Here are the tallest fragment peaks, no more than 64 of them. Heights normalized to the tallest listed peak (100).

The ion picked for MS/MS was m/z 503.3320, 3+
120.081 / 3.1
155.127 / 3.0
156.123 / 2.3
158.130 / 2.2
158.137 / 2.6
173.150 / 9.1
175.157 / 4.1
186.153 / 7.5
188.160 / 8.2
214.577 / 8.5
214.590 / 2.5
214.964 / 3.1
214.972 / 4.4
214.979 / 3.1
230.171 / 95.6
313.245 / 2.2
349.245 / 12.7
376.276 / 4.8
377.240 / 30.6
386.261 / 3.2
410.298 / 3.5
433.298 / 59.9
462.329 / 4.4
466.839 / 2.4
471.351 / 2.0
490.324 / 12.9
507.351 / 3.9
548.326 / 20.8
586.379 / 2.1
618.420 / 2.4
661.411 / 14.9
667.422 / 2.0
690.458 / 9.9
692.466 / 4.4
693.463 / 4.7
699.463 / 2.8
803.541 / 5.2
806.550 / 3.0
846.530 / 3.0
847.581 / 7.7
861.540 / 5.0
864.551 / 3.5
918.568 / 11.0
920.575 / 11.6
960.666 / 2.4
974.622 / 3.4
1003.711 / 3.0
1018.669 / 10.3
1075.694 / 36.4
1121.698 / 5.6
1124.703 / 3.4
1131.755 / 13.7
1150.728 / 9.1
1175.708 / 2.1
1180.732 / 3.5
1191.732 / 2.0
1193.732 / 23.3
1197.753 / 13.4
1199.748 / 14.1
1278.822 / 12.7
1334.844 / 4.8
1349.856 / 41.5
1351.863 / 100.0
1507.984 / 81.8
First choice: (+229.16)-FIK(+229.16)IDGK(+229.16), toss-up, 60%; else (+229.16)-FLK(+229.16)IDGK(+229.16), toss-up, 40%
These differ only by I and L, which have the same mass.
Ion assignments for the first candidate: 120.081 (F immonium); 230.171 (whole tag); 349.245 (a1); 376.276 (y1); 377.240 (b1); 433.298 (y2); 462.329 (a2); 490.324 (b2); 548.326 (y3); 586.379 (internal-K(+229.16)ID); 661.411 (y4); 699.463 (internal-IK(+229.16)ID); 847.581 (b3); 960.666 (b4); 1018.669 (y5); 1075.694 (b5); 1131.755 (y6); 1507.984 (parent)

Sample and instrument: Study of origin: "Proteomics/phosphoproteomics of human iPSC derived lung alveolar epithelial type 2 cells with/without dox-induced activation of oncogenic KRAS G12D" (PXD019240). Material from Homo sapiens was analysed. Conditions of this sample: strain: iPSC line with NKX2-1 GFP and SFTPC tdTomato reporters; material: iPSC-derived alveolar epithelial type 2 cells; genotype: doxycycline-inducible KRAS G12D in AAVS1; extract: whole proteome; tmt mix: doxycycline vs vehicle. The digestion used trypsin. The spectra were recorded on Q Exactive HF-X. Note that fragments of known charge are reported as if singly charged.